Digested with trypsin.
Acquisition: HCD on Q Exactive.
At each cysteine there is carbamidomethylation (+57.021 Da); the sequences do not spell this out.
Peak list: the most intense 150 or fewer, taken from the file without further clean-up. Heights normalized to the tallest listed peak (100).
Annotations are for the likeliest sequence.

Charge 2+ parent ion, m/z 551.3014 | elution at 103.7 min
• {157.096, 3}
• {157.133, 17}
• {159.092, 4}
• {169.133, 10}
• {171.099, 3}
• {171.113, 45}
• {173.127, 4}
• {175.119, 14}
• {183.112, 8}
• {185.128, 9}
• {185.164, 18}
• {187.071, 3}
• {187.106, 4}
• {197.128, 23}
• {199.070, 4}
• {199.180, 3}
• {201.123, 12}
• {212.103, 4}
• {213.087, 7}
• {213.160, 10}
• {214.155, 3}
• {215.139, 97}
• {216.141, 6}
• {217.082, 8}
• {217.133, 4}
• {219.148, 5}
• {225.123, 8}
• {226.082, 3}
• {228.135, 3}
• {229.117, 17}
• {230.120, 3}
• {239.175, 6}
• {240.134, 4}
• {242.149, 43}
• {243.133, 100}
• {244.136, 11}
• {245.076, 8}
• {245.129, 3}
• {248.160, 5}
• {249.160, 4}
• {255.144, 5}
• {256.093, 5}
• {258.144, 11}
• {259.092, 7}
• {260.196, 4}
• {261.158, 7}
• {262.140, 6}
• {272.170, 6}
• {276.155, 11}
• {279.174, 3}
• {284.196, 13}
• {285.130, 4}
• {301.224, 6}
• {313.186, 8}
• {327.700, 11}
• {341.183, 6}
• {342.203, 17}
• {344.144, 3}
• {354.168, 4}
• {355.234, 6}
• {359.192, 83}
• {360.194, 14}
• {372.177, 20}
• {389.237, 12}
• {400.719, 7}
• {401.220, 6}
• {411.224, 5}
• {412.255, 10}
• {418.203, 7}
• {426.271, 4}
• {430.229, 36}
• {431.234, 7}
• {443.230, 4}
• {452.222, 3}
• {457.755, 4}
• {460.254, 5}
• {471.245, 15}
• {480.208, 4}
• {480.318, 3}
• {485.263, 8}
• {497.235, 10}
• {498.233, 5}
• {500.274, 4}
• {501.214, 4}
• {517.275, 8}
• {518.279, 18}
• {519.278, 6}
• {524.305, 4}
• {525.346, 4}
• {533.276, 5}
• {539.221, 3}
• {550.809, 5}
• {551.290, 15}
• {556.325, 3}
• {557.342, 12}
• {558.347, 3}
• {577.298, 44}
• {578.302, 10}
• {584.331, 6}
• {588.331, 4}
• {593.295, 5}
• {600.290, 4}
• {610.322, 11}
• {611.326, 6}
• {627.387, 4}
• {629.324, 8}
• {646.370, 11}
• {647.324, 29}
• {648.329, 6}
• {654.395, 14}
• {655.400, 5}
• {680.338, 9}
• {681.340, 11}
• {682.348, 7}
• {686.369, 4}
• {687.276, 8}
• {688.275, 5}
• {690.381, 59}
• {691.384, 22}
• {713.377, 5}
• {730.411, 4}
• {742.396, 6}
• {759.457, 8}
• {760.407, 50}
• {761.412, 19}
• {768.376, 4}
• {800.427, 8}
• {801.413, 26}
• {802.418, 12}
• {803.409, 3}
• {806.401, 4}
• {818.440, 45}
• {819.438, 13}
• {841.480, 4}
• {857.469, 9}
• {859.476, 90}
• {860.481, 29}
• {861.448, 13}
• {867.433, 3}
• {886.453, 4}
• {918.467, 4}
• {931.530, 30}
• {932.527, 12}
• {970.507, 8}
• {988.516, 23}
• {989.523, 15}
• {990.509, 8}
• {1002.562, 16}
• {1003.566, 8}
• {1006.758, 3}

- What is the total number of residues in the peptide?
  Its length is 9 residues.

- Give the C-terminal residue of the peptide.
  Lysine, written K.

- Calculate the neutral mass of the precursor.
  (m/z − 1.00728) × 2 = 1100.588 Da.

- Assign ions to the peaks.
  276.155: y2, 389.237: y3, 518.279: y4, 647.324: y5, 760.407: y6, 859.476: y7, 988.516: y8, 243.133: b2, 342.203: b3, 584.331: b5, 713.377: b6, 258.144: y2-H2O, 500.274: y4-H2O, 742.396: y6-H2O, 970.507: y8-H2O, 225.123: b2-H2O, 215.139: a2, 354.168: int LEE-H2O, 372.177: int LEE, 471.245: int EVLE, 485.263: int LEEI, 501.214: int EEIE, 216.141: a2 iso1, 244.136: b2 iso1, 648.329: y5 iso1, 761.412: y6 iso1, 860.481: y7 iso1, 989.523: y8 iso1

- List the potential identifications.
  LEVLEEIEK
Chance of being right: 90%

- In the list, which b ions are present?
  b2, b3, b5 and b6.

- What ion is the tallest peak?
  The peak at m/z 243.133 belongs to b2, i.e. the first 2 residues (LE), charge 1+.